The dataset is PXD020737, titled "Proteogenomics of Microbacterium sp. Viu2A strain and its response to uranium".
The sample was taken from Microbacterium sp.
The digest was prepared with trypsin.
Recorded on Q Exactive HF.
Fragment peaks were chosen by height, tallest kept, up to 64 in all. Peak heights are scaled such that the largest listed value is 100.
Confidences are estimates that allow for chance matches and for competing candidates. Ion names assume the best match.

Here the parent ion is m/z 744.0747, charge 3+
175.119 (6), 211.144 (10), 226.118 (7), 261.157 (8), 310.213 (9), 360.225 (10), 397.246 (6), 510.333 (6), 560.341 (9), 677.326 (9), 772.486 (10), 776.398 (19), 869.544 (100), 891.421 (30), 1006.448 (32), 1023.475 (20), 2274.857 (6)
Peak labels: 261.157: y3+ +GGK; 360.225: y4+ +V; 560.341: y6+ +SL; 772.486: y8+ +LV; 869.544: y9+ +P; 677.326: b5+; 776.398: b6+ +V; 891.421: b7+ +D; 1006.448: b8+ +D; 211.144: PL internal; 310.213: VPL internal; 397.246: PLVS internal; 510.333: PLVSL internal
Sequence: DYRIEVDDKGAVPLVSLVGGK 0.90
Formula: C99H164N26O32; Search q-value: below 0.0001; Observed mass: 2229.202 Da; Residues whose order the peaks leave open: D1-E5, K9-V12, L14-V15, S16-L17, G19-K21